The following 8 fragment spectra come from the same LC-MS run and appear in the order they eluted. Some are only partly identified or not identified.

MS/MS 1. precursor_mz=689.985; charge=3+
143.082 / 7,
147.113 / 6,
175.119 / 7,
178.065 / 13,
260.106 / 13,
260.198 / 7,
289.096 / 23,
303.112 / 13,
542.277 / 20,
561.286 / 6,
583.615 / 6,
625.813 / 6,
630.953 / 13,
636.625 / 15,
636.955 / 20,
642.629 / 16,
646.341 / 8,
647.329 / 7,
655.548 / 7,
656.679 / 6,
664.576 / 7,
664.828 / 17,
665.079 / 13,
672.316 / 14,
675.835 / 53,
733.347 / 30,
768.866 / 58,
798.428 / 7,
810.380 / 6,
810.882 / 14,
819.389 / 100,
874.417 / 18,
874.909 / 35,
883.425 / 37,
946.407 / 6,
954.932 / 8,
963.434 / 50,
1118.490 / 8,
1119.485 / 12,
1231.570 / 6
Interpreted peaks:
| m/z | ion |
|---|---|
| 175.12 | y1 +R |
| 798.43 | y6 |
| 561.29 | y9^2 +GHE |
| 675.84 | y11^2 +TQ |
| 733.35 | y12^2 +D |
| 768.87 | y13^2 +A |
| 819.39 | y14^2 +T |
| 883.43 | y15^2 +Q |
| 963.43 | y16^2 +C[+57.0215] |
| 642.63 | y16^3 |
| 143.08 | b1 +[+43.0058]-V |
| 303.11 | b2 +C[+57.0215] |
| 810.38 | y14-18^2 |
| 810.88 | y14-17^2 |
| 874.42 | y15-18^2 |
| 874.91 | y15-17^2 |
| 954.93 | y16-17^2 |
| 289.10 | int(C[+57.0215]Q) |
Likeliest peptide: [+43.0058]-VC[+57.0215]QTADTQGHEHQTTRR (prob. 99%)
Formula: C80H130N32O31S
Explained intensity: 68%
Neutral mass: 2066.933 Da

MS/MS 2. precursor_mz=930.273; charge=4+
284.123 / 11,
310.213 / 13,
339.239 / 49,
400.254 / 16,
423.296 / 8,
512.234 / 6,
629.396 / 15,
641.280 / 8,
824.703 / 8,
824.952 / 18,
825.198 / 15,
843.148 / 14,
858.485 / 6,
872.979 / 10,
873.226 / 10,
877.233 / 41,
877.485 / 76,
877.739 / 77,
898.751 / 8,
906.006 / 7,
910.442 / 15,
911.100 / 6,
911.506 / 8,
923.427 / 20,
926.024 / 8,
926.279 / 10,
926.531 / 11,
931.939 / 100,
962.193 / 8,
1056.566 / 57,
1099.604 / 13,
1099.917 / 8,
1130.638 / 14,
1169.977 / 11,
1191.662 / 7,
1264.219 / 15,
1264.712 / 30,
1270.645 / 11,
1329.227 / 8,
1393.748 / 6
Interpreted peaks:
| m/z | ion |
|---|---|
| 400.25 | y4 |
| 629.40 | y6 +TK |
| 1130.64 | y21^2 |
| 1264.22 | y24^2 +PAV |
| 843.15 | y24^3 |
| 962.19 | y27^3 +VEE |
| 1056.57 | y30^3 +PAD |
| 877.23 | y33^4 +PIK |
| 310.21 | b3 +VLP |
| 423.30 | b4 +I |
| 1191.66 | b11 |
| 926.02 | precursor-17^4 |
| 284.12 | int(PAD) |
| 339.24 | int(PIK) |
| 512.23 | int(PADVE) |
| 641.28 | int(PADVEE) |
| 877.49 | y33^4 iso1 |
| 877.74 | y33^4 iso2 |
| 926.28 | precursor-17^4 iso1 |
| 926.53 | precursor-17^4 iso2 |
| 1264.71 | y24^2 iso1 |
Likeliest peptide: VLPIKPADVEEPAVPQTPRVASIQGRPQDTKPGVK (prob. 60%)
Neutral mass: 3717.063 Da

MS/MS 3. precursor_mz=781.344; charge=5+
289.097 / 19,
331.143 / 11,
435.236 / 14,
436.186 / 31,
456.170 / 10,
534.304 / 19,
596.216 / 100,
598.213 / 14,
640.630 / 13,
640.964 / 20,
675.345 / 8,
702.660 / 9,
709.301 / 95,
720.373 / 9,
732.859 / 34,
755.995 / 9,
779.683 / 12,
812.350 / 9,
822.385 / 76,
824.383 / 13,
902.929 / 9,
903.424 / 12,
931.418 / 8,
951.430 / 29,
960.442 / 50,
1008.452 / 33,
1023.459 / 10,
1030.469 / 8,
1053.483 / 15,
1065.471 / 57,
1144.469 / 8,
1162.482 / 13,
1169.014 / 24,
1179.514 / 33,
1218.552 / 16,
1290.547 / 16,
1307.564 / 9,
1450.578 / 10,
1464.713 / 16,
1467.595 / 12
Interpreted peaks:
| m/z | ion |
|---|---|
| 436.19 | y3 +C[+57.0215]EK |
| 596.22 | y4 +C[+57.0215] |
| 709.30 | y5 +L |
| 822.39 | y6 +L |
| 951.43 | y7 +E |
| 1008.45 | y8 +G |
| 1065.47 | y9 +G |
| 1179.51 | y10 +N |
| 1307.56 | y11 +Q |
| 1467.60 | y12 +C[+57.0215] |
| 435.24 | b4 |
| 534.30 | b5 +V |
| 720.37 | b7 +GE |
| 675.35 | b12^2 |
| 1464.71 | b13 +D |
| 732.86 | b13^2 |
| 902.93 | b16^2 +PNE |
| 960.44 | b17^2 +D |
| 640.63 | b17^3 |
| 1053.48 | b18^2 +W |
| 702.66 | b18^3 |
| 756.00 | b19^3 +C[+57.0215] |
| 1169.01 | b20^2 +A |
| 779.68 | b20^3 |
| 1218.55 | b21^2 +V |
| 1162.48 | y10-17 |
| 1290.55 | y11-17 |
| 1450.58 | y12-17 |
| 289.10 | int(C[+57.0215]Q) |
| 331.14 | int(C[+57.0215]AV) |
| 456.17 | int(DPNE) |
| 640.96 | b17^3 iso1 |
| 903.42 | b16^2 iso1 |
Likeliest peptide: SPLHVGETRKEDDPNEDWC[+57.0215]AVC[+57.0215]QNGGELLC[+57.0215]C[+57.0215]EK (prob. 99%)
Formula: C159H248N48O59S4
Explained intensity: 92%
Neutral mass: 3901.684 Da

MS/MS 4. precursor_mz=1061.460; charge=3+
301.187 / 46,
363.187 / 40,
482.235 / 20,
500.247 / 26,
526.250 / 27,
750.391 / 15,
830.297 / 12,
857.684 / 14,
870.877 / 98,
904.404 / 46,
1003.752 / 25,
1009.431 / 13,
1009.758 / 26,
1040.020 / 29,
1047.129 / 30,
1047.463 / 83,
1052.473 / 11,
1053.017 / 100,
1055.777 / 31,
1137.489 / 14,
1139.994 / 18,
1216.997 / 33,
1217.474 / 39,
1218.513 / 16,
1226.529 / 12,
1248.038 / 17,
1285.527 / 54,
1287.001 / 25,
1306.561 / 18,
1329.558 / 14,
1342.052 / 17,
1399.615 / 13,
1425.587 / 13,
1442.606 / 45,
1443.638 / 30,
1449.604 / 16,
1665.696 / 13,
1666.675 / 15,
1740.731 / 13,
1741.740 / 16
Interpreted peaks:
| m/z | ion |
|---|---|
| 363.19 | y3 +SEK |
| 526.25 | y4 +Y |
| 904.40 | y7 +TNY |
| 1306.56 | y10 +WTD |
| 1740.73 | y13 +YRD |
| 870.88 | y13^2 |
| 1217.00 | y19^2 |
| 1285.53 | y20^2 +H |
| 1342.05 | y21^2 +L |
| 1449.60 | y23^2 +NT |
| 1009.43 | y24^3 +Q |
| 500.25 | b4 |
| 750.39 | b6 +LH |
| 1226.53 | b10 |
| 1442.61 | b12 +TD |
| 1139.99 | b18^2 |
| 482.24 | b4-18 |
| 1425.59 | b12-17 |
| 1055.78 | precursor-17^3 |
| 1009.76 | y24^3 iso1 |
| 1741.74 | y13 iso1 |
Likeliest peptide: [+43.0058]-IQNTLHC[+57.0215]C[+57.0215]GVTDYRDWTDTNYYSEK (prob. 90%)
Formula: C135H196N38O48S2
Explained intensity: 52%
Neutral mass: 3181.358 Da

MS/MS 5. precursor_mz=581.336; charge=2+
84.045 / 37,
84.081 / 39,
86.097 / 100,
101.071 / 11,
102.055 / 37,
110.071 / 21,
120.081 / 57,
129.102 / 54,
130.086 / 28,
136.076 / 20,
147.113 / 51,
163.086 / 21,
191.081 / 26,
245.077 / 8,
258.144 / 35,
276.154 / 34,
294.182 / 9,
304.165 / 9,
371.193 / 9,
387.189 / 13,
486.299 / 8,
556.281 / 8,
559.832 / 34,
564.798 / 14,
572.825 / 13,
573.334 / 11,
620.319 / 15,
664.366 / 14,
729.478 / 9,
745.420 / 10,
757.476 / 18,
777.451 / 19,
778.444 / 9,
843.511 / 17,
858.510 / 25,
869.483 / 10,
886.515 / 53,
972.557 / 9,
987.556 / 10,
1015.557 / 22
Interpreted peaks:
| m/z | ion |
|---|---|
| 147.11 | y1 +K |
| 276.15 | y2 +E |
| 745.42 | y6 |
| 858.51 | y7 +L |
| 486.30 | y8^2 +L |
| 191.08 | b1 +[+43.0058]-F |
| 304.17 | b2 +L |
| 757.48 | b6 |
| 886.52 | b7 +E |
| 1015.56 | b8 +E |
| 129.10 | y1-18 |
| 130.09 | y1-17 |
| 258.14 | y2-18 |
| 387.19 | y3-18 |
| 869.48 | b7-17 |
| 163.09 | a1 |
| 729.48 | a6 |
| 987.56 | a8 |
| 572.83 | precursor-17^2 |
| 84.05 | E-18 immonium |
| 84.08 | K-17 immonium |
| 86.10 | L/I immonium |
| 102.06 | E immonium |
| 120.08 | F immonium |
Likeliest peptide: [+43.0058]-FLLRAIEEK (prob. 99%)
Formula: C53H88N14O15
Explained intensity: 76%
Neutral mass: 1160.657 Da

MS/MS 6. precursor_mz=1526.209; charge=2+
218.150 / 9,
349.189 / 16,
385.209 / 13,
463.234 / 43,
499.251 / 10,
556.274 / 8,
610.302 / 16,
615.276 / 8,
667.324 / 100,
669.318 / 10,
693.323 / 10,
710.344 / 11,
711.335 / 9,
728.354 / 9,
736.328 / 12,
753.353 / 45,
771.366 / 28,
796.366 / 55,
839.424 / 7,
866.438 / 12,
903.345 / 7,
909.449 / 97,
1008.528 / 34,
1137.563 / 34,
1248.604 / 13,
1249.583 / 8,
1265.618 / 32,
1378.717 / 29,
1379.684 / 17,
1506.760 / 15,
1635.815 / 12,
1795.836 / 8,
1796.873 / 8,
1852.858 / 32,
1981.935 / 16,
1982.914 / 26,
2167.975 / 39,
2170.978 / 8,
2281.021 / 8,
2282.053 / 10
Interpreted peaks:
| m/z | ion |
|---|---|
| 218.15 | y2 +AK |
| 349.19 | y3 +M |
| 463.23 | y4 +N |
| 610.30 | y5 +F |
| 667.32 | y6 +G |
| 796.37 | y7 +E |
| 909.45 | y8 +L |
| 1008.53 | y9 +V |
| 1137.56 | y10 +E |
| 1265.62 | y11 +Q |
| 1378.72 | y12 +L |
| 1506.76 | y13 +Q |
| 1635.82 | y14 +E |
| 1795.84 | y15 +C[+57.0215] |
| 1852.86 | y16 +G |
| 2167.98 | y19 +GEE |
| 2281.02 | y20 +L |
| 385.21 | b3 +[+43.0058]-LDL |
| 499.25 | b4 +N |
| 556.27 | b5 +G |
| 771.37 | b7 +NT |
| 1248.60 | y11-17 |
| 753.35 | b7-18 |
| 866.44 | b8-18 |
Likeliest peptide: [+43.0058]-LDLNGNTLGEEGC[+57.0215]EQLQEVLEGFNMAK (prob. 99%)
Formula: C127H203N35O48S2
Explained intensity: 80%
Neutral mass: 3050.403 Da

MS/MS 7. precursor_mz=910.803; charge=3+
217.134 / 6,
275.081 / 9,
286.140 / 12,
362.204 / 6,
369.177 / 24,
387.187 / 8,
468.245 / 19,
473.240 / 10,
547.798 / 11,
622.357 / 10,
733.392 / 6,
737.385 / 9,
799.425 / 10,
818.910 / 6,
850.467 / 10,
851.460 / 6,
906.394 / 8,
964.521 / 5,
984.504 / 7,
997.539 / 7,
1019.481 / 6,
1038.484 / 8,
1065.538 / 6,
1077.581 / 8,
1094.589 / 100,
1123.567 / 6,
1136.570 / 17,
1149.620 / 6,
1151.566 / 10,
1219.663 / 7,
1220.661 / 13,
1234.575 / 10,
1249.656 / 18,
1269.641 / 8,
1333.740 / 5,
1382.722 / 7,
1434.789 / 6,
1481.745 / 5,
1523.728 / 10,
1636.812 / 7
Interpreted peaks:
| m/z | ion |
|---|---|
| 362.20 | y3 +TNK |
| 622.36 | y5 +FL |
| 737.39 | y6 +D |
| 850.47 | y7 +L |
| 997.54 | y8 +F |
| 1094.59 | y9 +P |
| 547.80 | y9^2 |
| 1481.75 | y12 +C[+57.0215]NI |
| 286.14 | b2 +[+43.0058]-EI |
| 387.19 | b3 +T |
| 1065.54 | b9 |
| 1136.57 | b10 +A |
| 1249.66 | b11 +I |
| 1523.73 | b13 +C[+57.0215]N |
| 1636.81 | b14 +I |
| 818.91 | b14^2 |
| 369.18 | b3-18 |
| 468.25 | b4-18 |
| 275.08 | int(C[+57.0215]N) |
| 473.24 | int(PFLD) |
| 733.39 | int(PFLDFL) |
Likeliest peptide: [+43.0058]-EITVSNIHQAIC[+57.0215]NIPFLDFLTNK (prob. 99%)
Formula: C122H192N32O37S
Explained intensity: 69%
Neutral mass: 2729.387 Da

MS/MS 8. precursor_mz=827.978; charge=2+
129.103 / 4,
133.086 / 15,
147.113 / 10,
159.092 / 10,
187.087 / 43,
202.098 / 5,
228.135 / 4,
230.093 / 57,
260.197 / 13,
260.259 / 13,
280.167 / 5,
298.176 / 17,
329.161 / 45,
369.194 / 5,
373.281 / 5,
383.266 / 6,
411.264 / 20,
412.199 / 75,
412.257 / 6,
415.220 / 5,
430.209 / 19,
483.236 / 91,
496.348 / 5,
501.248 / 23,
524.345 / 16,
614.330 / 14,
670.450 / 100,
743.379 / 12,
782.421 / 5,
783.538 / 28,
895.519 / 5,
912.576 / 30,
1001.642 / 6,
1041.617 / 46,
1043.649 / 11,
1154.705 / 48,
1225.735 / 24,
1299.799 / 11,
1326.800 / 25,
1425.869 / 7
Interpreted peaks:
| m/z | ion |
|---|---|
| 147.11 | y1 +K |
| 260.20 | y2 +I |
| 373.28 | y3 +I |
| 670.45 | y6 +PSL |
| 783.54 | y7 +I |
| 912.58 | y8 +E |
| 1041.62 | y9 +E |
| 1154.71 | y10 +L |
| 1225.74 | y11 +A |
| 1326.80 | y12 +T |
| 1425.87 | y13 +V |
| 230.09 | b1 +[+43.0058]-W |
| 329.16 | b2 +V |
| 430.21 | b3 +T |
| 501.25 | b4 +A |
| 614.33 | b5 +L |
| 743.38 | b6 +E |
| 129.10 | y1-18 |
| 383.27 | y7-18^2 |
| 412.20 | b3-18 |
| 483.24 | b4-18 |
| 202.10 | a1 |
| 280.17 | int(IPS-18) |
| 298.18 | int(IPS) |
| 415.22 | int(TALE) |
| 524.35 | int(PSLII) |
| 159.09 | W immonium |
Likeliest peptide: [+43.0058]-WVTALEEIPSLIIK (prob. 99%)
Formula: C78H127N17O22
Explained intensity: 83%
Neutral mass: 1653.941 Da

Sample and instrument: The sample material stems from Homo sapiens. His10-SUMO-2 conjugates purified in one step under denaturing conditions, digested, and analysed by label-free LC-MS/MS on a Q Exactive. Sample details: strain: U2OS; treatment: hydroxyurea; time: 24 h; extract: His10-SUMO-2 conjugate purification (denaturing). Cleavage enzyme: trypsin. Fragment ions were generated by HCD.